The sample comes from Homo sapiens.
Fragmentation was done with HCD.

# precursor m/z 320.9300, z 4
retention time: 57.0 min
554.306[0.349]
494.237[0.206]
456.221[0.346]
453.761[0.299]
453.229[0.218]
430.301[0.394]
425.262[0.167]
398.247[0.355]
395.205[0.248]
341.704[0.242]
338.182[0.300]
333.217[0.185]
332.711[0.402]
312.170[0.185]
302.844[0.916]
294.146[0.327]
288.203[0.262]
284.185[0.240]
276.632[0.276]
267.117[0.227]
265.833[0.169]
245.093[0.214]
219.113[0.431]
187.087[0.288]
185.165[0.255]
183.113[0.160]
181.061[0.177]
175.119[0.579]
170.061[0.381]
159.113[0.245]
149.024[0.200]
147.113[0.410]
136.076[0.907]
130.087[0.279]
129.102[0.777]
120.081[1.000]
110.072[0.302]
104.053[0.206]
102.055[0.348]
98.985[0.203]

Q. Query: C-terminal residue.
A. That is arginine (R).

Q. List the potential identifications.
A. ENLELKEHIR
Probability correct: 99%

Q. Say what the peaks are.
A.
102.055  a1
110.072  imm(H)
175.119  y1
265.833  y6+++
288.203  y2
341.704  y5++
395.205  internal-KEH
398.247  y6++
425.262  y3
453.761  y7-H2O++
554.306  y4

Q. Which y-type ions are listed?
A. y1, y2, y3, y4, y5 and y6.

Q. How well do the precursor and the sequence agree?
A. Calc. m/z 320.9294, error +1.9 ppm.

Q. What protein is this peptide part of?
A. Thyroid receptor-interacting protein 11 (TRIP11, Q15643), residues 605 to 614.

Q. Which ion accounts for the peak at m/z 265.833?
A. The peak at m/z 265.833 is assigned to y6+++, which represents the last 6 residues (LKEHIR), charge 3+.